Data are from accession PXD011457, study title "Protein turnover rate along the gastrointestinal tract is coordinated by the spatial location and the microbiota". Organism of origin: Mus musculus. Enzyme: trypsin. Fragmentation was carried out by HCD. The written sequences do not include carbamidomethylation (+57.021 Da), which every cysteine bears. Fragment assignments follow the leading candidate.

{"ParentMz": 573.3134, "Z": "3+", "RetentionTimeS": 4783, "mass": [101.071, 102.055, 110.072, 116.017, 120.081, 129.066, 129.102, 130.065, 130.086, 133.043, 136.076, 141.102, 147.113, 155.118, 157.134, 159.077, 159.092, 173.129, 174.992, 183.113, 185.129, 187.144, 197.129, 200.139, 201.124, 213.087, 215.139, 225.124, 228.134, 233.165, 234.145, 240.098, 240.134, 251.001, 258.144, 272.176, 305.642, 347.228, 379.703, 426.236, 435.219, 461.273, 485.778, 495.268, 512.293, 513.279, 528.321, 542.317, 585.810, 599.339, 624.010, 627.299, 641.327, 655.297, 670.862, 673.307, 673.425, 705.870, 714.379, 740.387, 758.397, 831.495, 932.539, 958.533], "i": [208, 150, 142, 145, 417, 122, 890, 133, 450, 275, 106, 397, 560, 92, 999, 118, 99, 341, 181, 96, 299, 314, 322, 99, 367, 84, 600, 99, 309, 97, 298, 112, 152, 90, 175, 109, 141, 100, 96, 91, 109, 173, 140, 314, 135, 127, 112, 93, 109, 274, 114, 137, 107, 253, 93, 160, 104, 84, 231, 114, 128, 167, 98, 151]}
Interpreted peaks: 147.113 [y1] | 234.145 [y2] | 347.228 [y3] | 461.273 [y4] | 673.425 [y6] | 831.495 [y8] | 932.539 [y9] | 513.279 [b4] | 673.307 [b5] | 129.102 [y1-H2O] | 130.086 [y1-NH3] | 225.124 [b2-H2O] | 495.268 [b4-H2O] | 655.297 [b5-H2O] | 435.219 [b7-H2O^2] | 102.055 [a1] | 215.139 [a2] | 240.134 [internal GTV-H2O] | 258.144 [internal GTV] | 133.043 [immonium C(cam)]
Call: EINRCITGTVLNISK
P(correct): 99%
Modified residues: only the fixed ones
Molecular formula: C72H128N22O24S
Share of listed intensity explained: 39%
Measured neutral mass: 1716.918 Da